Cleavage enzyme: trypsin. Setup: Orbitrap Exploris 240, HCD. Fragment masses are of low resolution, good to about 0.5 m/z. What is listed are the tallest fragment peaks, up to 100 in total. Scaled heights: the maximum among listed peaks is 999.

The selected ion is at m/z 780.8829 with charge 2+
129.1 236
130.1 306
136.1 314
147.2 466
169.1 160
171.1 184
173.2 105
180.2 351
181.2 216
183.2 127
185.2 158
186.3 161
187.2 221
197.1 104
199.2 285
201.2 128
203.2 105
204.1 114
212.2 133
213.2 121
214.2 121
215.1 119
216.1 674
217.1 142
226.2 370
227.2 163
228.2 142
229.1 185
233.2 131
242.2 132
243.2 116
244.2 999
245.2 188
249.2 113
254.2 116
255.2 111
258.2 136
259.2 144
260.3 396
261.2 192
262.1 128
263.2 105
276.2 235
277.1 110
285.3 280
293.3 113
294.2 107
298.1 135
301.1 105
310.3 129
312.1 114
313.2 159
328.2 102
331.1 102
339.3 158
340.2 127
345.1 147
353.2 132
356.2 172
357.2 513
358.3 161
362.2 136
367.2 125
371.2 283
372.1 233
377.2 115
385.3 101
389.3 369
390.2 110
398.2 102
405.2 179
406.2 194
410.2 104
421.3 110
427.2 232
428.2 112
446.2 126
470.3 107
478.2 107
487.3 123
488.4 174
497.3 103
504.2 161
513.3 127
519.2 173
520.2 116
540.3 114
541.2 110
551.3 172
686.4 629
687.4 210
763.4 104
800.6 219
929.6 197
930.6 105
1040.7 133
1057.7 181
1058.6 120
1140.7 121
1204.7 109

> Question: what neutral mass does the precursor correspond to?
Using (m/z − 1.00728) × 2, the mass is 1559.751 Da.

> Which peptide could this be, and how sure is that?
NEIM(ox)QENPTVEIK
Confidence: very strong

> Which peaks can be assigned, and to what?
147.2 is y1; 260.3 is y2; 389.3 is y3; 488.4 is y4; 686.4 is y6; 800.6 is y7; 929.6 is y8; 1057.7 is y9; 1204.7 is y10; 244.2 is b2; 357.2 is b3; 504.2 is b4; 130.1 is y1-NH3; 226.2 is b2-H2O; 339.3 is b3-H2O; 487.3 is b4-NH3; 216.1 is a2; 358.3 is b3 isotope; 390.2 is y3 isotope; 687.4 is y6 isotope; 930.6 is y8 isotope; 1058.6 is y9 isotope

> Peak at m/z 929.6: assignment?
That's y8 at m/z 929.6, in other words the last 8 residues (ENPTVEIK), charge 1+.